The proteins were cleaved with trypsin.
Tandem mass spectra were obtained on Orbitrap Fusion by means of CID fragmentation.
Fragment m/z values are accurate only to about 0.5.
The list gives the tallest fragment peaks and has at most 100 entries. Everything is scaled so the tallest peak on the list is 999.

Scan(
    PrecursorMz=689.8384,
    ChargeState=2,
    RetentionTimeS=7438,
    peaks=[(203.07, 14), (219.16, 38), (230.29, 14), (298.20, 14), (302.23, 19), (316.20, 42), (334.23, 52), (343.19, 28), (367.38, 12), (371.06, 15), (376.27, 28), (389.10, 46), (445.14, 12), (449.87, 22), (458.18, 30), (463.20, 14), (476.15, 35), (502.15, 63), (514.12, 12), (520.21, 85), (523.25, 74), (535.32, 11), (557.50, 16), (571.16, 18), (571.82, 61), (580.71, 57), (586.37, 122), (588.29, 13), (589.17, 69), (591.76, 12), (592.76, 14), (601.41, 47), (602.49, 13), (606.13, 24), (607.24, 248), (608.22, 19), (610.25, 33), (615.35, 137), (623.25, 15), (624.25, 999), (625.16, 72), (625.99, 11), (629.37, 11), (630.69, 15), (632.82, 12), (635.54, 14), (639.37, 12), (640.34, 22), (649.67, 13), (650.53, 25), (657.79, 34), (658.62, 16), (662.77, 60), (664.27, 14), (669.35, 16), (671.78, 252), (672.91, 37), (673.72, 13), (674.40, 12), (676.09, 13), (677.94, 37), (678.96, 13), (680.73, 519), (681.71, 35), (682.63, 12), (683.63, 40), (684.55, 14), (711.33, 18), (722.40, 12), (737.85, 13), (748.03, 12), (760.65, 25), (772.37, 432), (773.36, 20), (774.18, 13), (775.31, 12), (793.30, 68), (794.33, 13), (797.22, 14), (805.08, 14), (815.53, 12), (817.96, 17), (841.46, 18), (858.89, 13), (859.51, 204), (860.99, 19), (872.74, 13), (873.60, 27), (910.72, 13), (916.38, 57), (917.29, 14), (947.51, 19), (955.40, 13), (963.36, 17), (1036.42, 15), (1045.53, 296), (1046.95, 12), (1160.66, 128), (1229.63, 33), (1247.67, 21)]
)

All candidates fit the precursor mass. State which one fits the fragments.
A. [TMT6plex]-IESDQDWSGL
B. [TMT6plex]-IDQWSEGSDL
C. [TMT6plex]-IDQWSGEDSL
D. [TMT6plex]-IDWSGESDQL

C, i.e. [TMT6plex]-IDQWSGEDSL. Matched b and y ions stand at 5 for A, 12 for B, 16 for C and 6 for D.

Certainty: confident
Explained peaks: y(2) 219.16, y(3) 334.23, y(5) 520.21, y(6) 607.24, y(7) 793.30, b(1) 343.19, b(2) 458.18, b(3) 586.37, b(4) 772.37, b(5) 859.51, b(6) 916.38, b(7) 1045.53, b(8) 1160.66, b(9) 1247.67, y(3)-H2O 316.20, y(5)-H2O 502.15, y(6)-H2O 589.17, b(9)-H2O 1229.63, precursor-H2O^2 680.73, y(6)+i 608.22, b(4)+i 773.36, y(7)+i 794.33, b(6)+i 917.29